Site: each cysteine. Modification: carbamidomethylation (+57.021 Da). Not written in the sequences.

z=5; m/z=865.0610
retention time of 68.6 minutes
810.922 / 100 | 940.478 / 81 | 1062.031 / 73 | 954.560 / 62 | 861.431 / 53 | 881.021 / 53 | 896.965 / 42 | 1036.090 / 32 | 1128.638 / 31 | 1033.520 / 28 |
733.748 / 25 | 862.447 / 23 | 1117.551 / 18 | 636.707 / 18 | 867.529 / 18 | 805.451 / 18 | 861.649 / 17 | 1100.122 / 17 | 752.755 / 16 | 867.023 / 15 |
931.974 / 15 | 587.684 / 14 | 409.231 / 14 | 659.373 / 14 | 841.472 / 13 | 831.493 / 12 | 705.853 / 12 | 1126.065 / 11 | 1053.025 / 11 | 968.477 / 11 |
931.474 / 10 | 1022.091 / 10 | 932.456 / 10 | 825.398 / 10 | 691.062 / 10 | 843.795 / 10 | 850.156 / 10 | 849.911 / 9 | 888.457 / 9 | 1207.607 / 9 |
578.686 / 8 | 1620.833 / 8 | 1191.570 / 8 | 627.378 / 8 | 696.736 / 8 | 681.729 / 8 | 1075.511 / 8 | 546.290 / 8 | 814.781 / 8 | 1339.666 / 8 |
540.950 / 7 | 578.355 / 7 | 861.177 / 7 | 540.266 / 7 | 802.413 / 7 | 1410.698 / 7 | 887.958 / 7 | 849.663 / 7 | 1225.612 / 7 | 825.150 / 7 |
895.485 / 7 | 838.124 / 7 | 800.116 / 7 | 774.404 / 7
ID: RDTLLLELKRTPPAGVFYQGWSATPIANGSLGHDIHHPR, very strong, 99%
Modified residues: none; Formula: C195H302N58O54; Calculated monoisotopic mass: 4320.2668 Da; Mass error: +0.4 ppm; Explained intensity: 75%; Bond coverage: 19 of 38; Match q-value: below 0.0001; Neutral mass: 4320.269 Da
Explained peaks:
y_3 +HPR: 409.231
y_4 +H: 546.290
y_5 +I: 659.373
y_6 +D: 774.404
y_8 +GH: 968.477
y_11 +GSL: 1225.612
y_12 +N: 1339.666
y_13 +A: 1410.698
y_13^2: 705.853
y_15 +PI: 1620.833
y_15^2: 810.922
y_15^3: 540.950
y_17^2 +AT: 896.965
y_18^2 +S: 940.478
y_19^2 +W: 1033.520
y_20^2 +G: 1062.031
y_21^2 +Q: 1126.065
b_7: 841.472
b_8 +L: 954.560
b_15^2: 831.493
b_16^2 +V: 881.021
b_16^3: 587.684
b_17^3 +F: 636.707
b_18^2 +Y: 1036.090
b_18^3: 691.062
b_19^2 +Q: 1100.122
b_19^3: 733.748
b_20^2 +G: 1128.638
b_20^3: 752.755
b_21^3 +W: 814.781
b_22^3 +S: 843.795
y_15-NH3^2: 802.413
y_17-H2O^2: 887.958
y_17-NH3^2: 888.457
y_18-H2O^2: 931.474
y_18-NH3^2: 931.974
y_20-H2O^2: 1053.025
y_21-NH3^2: 1117.551
precursor-NH3^5: 861.649

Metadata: Proteins were cut into peptides with trypsin. Fragment spectra were generated by HCD and measured on Q Exactive HF-X.